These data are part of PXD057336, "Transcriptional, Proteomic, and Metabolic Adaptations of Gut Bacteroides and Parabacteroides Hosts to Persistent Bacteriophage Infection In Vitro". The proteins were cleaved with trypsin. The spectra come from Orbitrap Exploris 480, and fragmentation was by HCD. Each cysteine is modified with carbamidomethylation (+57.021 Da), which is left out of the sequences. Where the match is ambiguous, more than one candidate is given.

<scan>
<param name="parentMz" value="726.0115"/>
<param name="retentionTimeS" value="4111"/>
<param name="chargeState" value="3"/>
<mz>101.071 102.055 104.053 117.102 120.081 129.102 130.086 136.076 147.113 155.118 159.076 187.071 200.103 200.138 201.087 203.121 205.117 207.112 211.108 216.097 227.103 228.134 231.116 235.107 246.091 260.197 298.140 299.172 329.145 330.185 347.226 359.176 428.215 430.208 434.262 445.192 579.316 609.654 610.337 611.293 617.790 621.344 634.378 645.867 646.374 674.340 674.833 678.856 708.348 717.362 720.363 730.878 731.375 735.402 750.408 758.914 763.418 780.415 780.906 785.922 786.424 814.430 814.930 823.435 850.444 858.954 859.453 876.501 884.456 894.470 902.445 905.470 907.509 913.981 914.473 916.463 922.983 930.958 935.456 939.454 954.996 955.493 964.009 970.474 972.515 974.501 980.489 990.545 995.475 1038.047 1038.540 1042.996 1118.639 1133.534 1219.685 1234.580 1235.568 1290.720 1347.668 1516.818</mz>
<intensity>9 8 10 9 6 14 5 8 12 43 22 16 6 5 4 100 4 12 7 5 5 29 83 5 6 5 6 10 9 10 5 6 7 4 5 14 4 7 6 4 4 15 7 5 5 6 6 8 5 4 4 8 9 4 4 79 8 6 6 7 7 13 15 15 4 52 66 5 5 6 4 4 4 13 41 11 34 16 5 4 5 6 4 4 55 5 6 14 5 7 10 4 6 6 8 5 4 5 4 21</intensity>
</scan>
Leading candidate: DAEGN[+0.9840]EVILTGHDINTSAYR
Posterior probability: 85%
PTMs: deamidation on N5 | Molecular formula: C91H142N26O36 | Mass error: +2.1 ppm | Matched intensity: 11% | Bonds covered: 10 of 19 | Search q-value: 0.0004 | Neutral mass: 2175.013 Da
Assignments:
* 102.055 = immonium E
* 136.076 = immonium Y
* 159.076 = a2
* 187.071 = b2
* 205.117 = y3^2
* 617.790 = y11^2
* 674.340 = y12^2
* 730.878 = y13^2
* 731.375 = y13^2+i
* 780.415 = y14^2
* 902.445 = y16^2
* 930.958 = y17^2
* 939.454 = y8
* 995.475 = y18^2
* 1133.534 = y10
* 1234.580 = y11
* 1347.668 = y12